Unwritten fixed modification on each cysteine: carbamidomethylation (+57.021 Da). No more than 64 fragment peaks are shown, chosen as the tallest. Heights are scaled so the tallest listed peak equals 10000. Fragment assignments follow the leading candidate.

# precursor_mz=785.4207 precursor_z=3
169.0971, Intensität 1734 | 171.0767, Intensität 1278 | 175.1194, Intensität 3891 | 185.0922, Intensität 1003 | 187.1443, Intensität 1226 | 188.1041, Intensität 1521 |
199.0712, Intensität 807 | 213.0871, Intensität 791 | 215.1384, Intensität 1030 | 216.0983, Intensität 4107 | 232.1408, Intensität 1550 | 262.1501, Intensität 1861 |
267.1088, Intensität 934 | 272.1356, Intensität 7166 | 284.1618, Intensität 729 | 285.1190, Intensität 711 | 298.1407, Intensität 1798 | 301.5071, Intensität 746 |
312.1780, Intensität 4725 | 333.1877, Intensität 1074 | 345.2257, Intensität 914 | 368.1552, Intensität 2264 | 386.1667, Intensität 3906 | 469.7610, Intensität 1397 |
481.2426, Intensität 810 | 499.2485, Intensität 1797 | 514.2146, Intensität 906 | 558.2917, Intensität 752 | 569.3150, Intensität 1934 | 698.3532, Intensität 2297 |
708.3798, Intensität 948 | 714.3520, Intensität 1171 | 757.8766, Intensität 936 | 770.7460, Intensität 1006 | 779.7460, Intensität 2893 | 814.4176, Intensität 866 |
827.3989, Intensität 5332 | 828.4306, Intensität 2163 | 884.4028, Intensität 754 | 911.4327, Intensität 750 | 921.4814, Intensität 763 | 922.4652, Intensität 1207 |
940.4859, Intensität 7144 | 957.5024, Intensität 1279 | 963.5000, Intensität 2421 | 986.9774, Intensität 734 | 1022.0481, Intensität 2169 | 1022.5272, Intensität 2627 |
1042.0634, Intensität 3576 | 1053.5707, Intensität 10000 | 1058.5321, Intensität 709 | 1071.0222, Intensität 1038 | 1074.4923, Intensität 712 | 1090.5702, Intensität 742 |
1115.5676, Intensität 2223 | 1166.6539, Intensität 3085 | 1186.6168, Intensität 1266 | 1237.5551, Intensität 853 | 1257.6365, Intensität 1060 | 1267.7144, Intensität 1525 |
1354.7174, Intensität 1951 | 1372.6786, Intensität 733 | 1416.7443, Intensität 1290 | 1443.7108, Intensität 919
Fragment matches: y1 (175.12); b2 (272.14); y2 (312.18); b8^2 (469.76); y6 (708.38); prec-NH3^3 (779.75); b8-NH3 (921.48); y9 (963.50); b19^2 (1022.05); y19^2 (1042.06); b20^2 (1090.57); y13 (1416.74)
Candidates:
1. RDPQTLARPWAVPGTPGLEHR (very likely, 90%)
Mods: none
Chemical formula: C104H164N34O29
Theoretical neutral mass: 2353.2403 Da
Share of listed intensity explained: 26%
Organism: Streptomyces peucetius
Observed mass: 2353.240 Da

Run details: Sample source (organism): Streptomyces peucetius subsp. caesius. Protease used: trypsin. The spectra come from Q Exactive HF, and fragmentation was by HCD.